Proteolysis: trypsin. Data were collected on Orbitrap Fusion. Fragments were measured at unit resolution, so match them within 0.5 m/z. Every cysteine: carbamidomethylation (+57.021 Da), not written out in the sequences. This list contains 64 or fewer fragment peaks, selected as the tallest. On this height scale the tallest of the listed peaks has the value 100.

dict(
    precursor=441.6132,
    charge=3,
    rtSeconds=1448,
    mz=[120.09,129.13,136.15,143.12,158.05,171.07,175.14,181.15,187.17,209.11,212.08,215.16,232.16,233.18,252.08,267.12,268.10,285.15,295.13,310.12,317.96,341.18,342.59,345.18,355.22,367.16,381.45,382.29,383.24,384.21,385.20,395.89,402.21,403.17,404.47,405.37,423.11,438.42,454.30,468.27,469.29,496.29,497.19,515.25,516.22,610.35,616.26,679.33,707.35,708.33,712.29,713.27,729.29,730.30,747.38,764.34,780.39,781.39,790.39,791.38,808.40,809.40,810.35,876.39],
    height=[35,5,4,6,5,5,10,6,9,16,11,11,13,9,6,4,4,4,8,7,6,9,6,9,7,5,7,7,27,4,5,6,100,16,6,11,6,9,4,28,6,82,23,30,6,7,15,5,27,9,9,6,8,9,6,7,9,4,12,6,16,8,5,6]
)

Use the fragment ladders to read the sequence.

With m/z 441.6132 and charge 3+, the precursor has a neutral mass of 1321.818 Da.

Reading the y ions from the C-terminus, with water plus a proton (19.018) as the start:
y1 175.14: +156.12 = R
y2 232.16: +57.02 = G
y3 345.18: +113.02 = L/I
y4 402.21: +57.03 = G
y5 515.25: +113.04 = L/I
y6 616.26: +101.01 = T
y7 730.30: +114.04 = N
The last y ion falls 592.53 short of MH+, which corresponds to residues not identified by this step

In the b series, reading runs from the N-terminus and begins at a proton (1.007):
b? 383.24: +382.23 = residues not identified by this step
b? 496.29: +113.05 = L/I
b? 707.35: +211.06 = possibly N + P (order not shown)
b? 808.40: +101.05 = T

Given the precursor mass, the b ion at 496.29 and the y ion at 730.30 break bonds that are 97.24 apart: P

The steps fix [382.23 Da]LPNTLGLGR, where a mass stands for residues that they leave open. Each L may be isoleucine.

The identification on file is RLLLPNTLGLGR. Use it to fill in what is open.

382.23: RLL, 382.269 by calculation
Total: 1321.819 Da calculated, 1321.818 Da from the precursor.

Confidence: 0.99
Explained peaks: y1 at 175.14, y2 at 232.16, y3 at 345.18, y4 at 402.21, y5 at 515.25, y6 at 616.26, y7 at 730.30, b3 at 383.24, b4 at 496.29, b6 at 707.35, b7 at 808.40, y1-NH3 at 158.05, y4-NH3 at 385.20, b2-H2O at 252.08, b7-H2O at 790.39, a1 at 129.13, a3 at 355.22, a4 at 468.27, y4+i at 403.17, b4+i at 497.19, y5+i at 516.22, b6+i at 708.33